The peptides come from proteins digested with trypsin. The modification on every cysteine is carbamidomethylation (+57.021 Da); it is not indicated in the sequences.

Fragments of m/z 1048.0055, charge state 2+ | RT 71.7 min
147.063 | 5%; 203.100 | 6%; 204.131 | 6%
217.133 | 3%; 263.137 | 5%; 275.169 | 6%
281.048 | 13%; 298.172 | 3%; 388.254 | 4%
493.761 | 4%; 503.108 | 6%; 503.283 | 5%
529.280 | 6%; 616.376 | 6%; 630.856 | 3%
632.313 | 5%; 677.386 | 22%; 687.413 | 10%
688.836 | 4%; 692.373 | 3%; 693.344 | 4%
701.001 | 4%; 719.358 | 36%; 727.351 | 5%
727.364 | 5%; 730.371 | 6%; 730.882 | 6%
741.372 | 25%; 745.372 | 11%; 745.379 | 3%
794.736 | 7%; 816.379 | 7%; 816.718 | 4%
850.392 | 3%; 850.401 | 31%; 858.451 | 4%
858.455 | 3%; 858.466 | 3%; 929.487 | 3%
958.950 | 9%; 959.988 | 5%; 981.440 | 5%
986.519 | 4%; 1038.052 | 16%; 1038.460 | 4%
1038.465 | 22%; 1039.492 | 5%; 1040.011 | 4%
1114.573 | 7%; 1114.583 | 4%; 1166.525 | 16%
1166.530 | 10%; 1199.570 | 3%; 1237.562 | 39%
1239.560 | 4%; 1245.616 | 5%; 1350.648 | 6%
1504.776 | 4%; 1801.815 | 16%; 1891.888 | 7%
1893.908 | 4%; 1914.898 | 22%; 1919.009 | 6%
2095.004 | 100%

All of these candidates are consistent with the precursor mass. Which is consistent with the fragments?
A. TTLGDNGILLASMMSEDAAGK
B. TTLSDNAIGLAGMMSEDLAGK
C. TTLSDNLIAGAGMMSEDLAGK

Answer: C
Match counts for b and y ions: 4 for A, 14 for B and 20 for C.

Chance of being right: 0.99
Marked peaks: 203.100 -> b2 | 204.131 -> y2 | 275.169 -> y3 | 298.172 -> b3-H2O | 388.254 -> y4 | 503.283 -> y5 | 632.313 -> y6 | 719.358 -> y7 | 727.364 -> b7-H2O | 745.372 -> b7 | 850.401 -> y8 | 858.455 -> b8 | 929.487 -> b9 | 981.440 -> y9 | 986.519 -> b10 | 1038.460 -> y10 | 1039.492 -> prec-NH3++ | 1114.573 -> b12 | 1166.525 -> y12 | 1237.562 -> y13 | 1245.616 -> b13 | 1350.648 -> y14 | 1891.888 -> b19 | 2095.004 -> prec